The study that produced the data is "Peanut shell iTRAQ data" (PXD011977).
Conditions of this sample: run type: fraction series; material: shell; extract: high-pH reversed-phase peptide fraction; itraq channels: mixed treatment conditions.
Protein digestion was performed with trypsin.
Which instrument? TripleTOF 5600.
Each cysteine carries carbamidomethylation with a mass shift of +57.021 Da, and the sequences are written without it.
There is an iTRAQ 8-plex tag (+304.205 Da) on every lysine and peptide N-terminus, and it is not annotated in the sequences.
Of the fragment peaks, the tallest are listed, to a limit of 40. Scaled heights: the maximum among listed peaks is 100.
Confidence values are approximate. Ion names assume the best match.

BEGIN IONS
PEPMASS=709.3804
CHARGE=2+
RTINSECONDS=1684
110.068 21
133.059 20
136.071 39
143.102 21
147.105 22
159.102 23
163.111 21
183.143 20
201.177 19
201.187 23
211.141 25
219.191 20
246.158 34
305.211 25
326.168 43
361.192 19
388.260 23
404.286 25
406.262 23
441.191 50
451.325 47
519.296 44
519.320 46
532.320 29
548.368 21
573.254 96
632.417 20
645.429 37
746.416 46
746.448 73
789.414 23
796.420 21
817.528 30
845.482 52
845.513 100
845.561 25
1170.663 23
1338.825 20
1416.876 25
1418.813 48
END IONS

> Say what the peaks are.
m/z 133.06: y1
m/z 573.25: y5
m/z 404.29: b1
m/z 519.32: b2
m/z 746.45: b4
m/z 845.51: b5
m/z 1170.66: b8

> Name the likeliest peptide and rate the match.
#1 VDLNVPLDDN [98%]